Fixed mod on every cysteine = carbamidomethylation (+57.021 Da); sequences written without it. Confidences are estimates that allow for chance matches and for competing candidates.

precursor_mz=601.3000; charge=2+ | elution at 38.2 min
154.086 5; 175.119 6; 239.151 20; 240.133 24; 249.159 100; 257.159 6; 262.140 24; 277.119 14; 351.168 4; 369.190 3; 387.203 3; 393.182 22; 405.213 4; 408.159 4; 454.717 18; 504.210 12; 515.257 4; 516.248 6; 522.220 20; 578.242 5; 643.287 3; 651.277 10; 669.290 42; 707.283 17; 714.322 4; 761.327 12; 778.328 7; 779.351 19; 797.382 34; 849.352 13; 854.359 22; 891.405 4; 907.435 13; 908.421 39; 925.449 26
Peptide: YIQKFEMDK [confident]
Molecular formula: C55H84N12O16S
Calculated monoisotopic mass: 1200.5849 Da
Matched intensity: 69%
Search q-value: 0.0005
Protein match: Complement C3 isoform X1 (LOC106564830, A0A1S3L7F1)
Location: 1416-1424
Organism: Salmo salar
Neutral mass: 1200.585 Da
Peak identities: a2 249.159; internal QK 257.159; y2 262.140; internal FE 277.119; b3-H2O 387.203; y3 393.182; b3 405.213; internal FEM 408.159; y7-NH3²⁺ 454.717; y4-H2O 504.210; y4 522.220; y5-H2O 651.277; y5 669.290; y6 797.382; y7-H2O 907.435; y7-NH3 908.421; y7 925.449

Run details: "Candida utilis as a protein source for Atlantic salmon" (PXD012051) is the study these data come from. The sample derives from Salmo salar. Sample conditions: material: blood plasma. The peptides result from digestion with trypsin. Instrument | Q Exactive.